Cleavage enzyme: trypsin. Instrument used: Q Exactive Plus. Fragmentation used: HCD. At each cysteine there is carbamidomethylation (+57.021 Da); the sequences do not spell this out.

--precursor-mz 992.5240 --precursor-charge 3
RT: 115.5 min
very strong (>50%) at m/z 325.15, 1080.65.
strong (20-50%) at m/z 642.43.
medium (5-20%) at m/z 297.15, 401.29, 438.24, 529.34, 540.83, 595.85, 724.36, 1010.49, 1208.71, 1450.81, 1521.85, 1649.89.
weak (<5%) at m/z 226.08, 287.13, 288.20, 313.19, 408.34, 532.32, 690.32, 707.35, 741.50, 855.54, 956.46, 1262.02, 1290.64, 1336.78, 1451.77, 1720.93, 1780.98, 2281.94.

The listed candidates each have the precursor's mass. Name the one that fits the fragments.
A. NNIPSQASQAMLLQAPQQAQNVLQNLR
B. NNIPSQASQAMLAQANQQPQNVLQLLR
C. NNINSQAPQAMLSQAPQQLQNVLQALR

Option B. Counting the matched b and y ions gives 2 for A, 14 for B and 1 for C.

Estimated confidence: 0.99
Ion assignments: 287.13: int(SQA), 288.20: y2, 325.15: b3-NH3, 401.29: y3, 529.34: y4, 532.32: y9-NH3 2+, 540.83: y9 2+, 642.43: y5, 707.35: b7-H2O, 741.50: y6, 855.54: y7, 1080.65: y9, 1208.71: y10, 1336.78: y11, 1450.81: y12, 1521.85: y13, 1649.89: y14, 1720.93: y15